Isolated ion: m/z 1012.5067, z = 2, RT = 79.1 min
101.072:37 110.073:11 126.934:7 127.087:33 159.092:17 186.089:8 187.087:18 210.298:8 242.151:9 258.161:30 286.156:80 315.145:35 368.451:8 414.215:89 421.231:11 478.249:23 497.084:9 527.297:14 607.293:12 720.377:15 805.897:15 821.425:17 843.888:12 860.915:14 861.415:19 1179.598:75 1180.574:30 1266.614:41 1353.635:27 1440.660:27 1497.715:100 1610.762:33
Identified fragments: 101.072: Q immonium; 110.073: H immonium; 159.092: W immonium; 242.151: int(QL); 258.161: a2; 286.156: b2; 315.145: int(WQ); 414.215: b3; 421.231: y3; 478.249: y4; 527.297: b4; 607.293: y5; 720.377: y6; 805.897: y15^2; 821.425: y7; 860.915: y16-H2O^2; 861.415: y16-NH3^2; 1179.598: y10; 1266.614: y11; 1353.635: y12; 1440.660: y13; 1497.715: y14; 1610.762: y15
Likeliest peptide: VWQLGSSSPNFTLEGHEK[Label:13C(6)15N(2)] - almost certain, 99%
PTMs: a heavy SILAC label on K18 | Chemical formula: C84[13C]6H134N22[15N]2O29 | Precursor error: +4.8 ppm | Backbone bonds with an ion: 12 of 17 | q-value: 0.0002 | Organism: Homo sapiens | Residues the ladder does not order: V1-W2, P9-F11, H16-K18

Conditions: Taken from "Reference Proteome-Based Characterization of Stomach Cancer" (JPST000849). Source species: Homo sapiens. The sample: strain: SNU-16; material: cells; health: stomach cancer; fraction: fraction 6. The peptides result from digestion with trypsin. Tandem mass spectra were obtained on Q Exactive by means of HCD fragmentation.